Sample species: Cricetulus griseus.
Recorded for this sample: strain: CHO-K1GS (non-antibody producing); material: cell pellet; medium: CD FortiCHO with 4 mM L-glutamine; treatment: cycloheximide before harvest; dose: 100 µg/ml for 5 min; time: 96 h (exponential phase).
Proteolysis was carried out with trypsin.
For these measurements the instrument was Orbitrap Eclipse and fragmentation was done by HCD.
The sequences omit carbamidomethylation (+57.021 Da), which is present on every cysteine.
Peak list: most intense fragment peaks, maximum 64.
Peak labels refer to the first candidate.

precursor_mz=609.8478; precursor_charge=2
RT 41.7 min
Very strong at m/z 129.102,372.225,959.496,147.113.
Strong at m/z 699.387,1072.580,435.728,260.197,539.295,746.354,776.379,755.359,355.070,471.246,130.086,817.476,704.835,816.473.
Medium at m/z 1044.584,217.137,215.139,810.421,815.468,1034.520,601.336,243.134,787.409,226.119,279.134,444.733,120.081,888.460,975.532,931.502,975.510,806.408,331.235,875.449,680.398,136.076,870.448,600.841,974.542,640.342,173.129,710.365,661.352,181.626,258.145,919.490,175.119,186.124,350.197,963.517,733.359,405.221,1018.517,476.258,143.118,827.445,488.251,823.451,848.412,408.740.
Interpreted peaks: 147.113 y1+ +K; 260.197 y2+ +L; 331.235 y3+ +A; 680.398 y6+ +TFT; 963.517 y9+ +PAD; 539.295 b5+; 640.342 b6+ +T; 787.409 b7+ +F; 888.460 b8+ +T; 444.733 b8++; 959.496 b9+ +A; 1072.580 b10+ +L; 129.102 y1-H2O+; 130.086 y1-NH3+; 870.448 b8-H2O+; 435.728 b8-H2O++; 471.246 b9-H2O++; 931.502 a9+; 1044.584 a10+; 600.841 precursor-H2O++; 601.336 precursor-NH3++; 120.081 imm(F)
Call: RVPADTFTALK - 99%
Molecular formula: C55H91N15O16
Precursor mass error: +3.5 ppm
Bonds covered: 7 of 10